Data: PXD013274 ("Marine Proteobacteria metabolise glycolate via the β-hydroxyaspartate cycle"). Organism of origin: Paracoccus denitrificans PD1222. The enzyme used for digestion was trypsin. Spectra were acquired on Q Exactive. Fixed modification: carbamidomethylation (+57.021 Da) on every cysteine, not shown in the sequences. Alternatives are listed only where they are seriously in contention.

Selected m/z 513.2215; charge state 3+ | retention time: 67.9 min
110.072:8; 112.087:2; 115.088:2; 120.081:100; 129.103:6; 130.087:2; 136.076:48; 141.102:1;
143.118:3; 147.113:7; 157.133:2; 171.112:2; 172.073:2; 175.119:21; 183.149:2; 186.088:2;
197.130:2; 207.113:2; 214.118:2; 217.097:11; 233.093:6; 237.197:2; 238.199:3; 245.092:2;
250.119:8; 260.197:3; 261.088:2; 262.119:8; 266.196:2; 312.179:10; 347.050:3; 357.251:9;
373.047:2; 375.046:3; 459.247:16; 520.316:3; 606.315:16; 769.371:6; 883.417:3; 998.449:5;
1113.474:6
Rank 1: FNYDDNYFFHR [99%]
PTMs: none | Matched intensity: 72% | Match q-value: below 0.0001
Peak assignments: {"110.07": "immonium H", "112.09": "immonium R-NH3", "120.08": "immonium F", "136.08": "immonium Y", "175.12": "y1", "245.09": "b2-NH3", "262.12": "b2", "312.18": "y2", "459.25": "y3", "606.32": "y4", "883.42": "y6", "998.45": "y7", "1113.47": "y8"}